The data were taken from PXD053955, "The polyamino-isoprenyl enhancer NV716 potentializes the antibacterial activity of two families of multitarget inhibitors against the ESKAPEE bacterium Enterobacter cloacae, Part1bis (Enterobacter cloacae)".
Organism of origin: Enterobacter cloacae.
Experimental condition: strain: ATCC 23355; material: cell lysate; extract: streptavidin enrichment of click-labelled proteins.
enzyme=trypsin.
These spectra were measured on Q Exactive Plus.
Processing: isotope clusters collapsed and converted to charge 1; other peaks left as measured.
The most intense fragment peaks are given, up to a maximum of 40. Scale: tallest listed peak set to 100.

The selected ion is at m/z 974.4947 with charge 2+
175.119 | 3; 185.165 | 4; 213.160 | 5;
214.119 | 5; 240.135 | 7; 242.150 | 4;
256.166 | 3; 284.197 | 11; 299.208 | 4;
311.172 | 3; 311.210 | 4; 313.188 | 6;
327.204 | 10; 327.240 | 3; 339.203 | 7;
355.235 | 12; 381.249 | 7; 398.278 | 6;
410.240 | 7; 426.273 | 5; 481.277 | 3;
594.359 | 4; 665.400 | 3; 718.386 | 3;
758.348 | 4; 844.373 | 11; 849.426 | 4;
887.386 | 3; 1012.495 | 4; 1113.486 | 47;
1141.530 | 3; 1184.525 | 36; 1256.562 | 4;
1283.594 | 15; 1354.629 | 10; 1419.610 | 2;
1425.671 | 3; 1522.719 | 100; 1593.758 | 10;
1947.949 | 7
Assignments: {"y1": 175.119, "a2": 185.165, "b2": 213.160, "internal-AAA": 214.119, "internal-AAP": 240.135, "internal-VAA": 242.150, "b3": 284.197, "internal-AAAP": 311.172, "internal-VAAA": 313.188, "a4": 327.240, "internal-PAAV": 339.203, "b4": 355.235, "a5": 398.278, "internal-PAAVA": 410.240, "b5": 426.273, "b7": 594.359, "b8": 665.400, "y6": 758.348, "y7": 887.386, "y9": 1113.486, "y10": 1184.525, "y11": 1283.594, "y12": 1354.629, "y13": 1425.671, "y14": 1522.719, "y15": 1593.758}
Plausible peptides:
1) LVAAAPAAVAPEESGFYER (0.99)
Precursor error: +0.5 ppm
Intensity explained: 83%
Measured neutral mass: 1946.975 Da
Stretches of unproven order: L1-V2, P11-E12, S14-E18